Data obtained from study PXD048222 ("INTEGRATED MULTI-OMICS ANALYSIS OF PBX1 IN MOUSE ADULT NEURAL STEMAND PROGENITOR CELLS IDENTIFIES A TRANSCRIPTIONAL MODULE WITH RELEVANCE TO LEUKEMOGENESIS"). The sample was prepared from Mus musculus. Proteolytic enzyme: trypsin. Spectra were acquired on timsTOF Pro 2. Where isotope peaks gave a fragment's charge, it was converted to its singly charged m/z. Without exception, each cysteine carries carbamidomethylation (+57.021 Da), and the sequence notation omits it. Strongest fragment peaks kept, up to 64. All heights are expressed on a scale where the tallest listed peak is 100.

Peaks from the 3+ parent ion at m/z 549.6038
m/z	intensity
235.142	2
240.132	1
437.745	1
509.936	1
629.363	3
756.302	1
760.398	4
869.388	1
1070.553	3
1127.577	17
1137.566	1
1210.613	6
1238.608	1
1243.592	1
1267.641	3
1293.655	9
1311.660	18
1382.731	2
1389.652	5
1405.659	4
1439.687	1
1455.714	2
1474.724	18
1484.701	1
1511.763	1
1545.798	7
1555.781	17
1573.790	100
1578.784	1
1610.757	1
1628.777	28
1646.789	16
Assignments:
629.363 y5+
760.398 y6+ +M
1389.652 y11+
1243.592 y10-NH3+
240.132 b2-H2O+
756.302 b6-H2O+
869.388 b7-H2O+
1646.789 parent+
Best candidate: EKEEEELMEKPQK
Confidence in the match: good, 90%
Mods: none
Calculated monoisotopic mass: 1645.7869 Da
Mass error: +1.6 ppm
Matched intensity: 11%
Bond coverage: 3 of 12
Protein: Protein Red (Ik, Q9Z1M8)
Protein positions: 182-194
Neutral mass: 1645.790 Da
Residues whose order the peaks leave open: E1-K2, E3-L7, E9-K13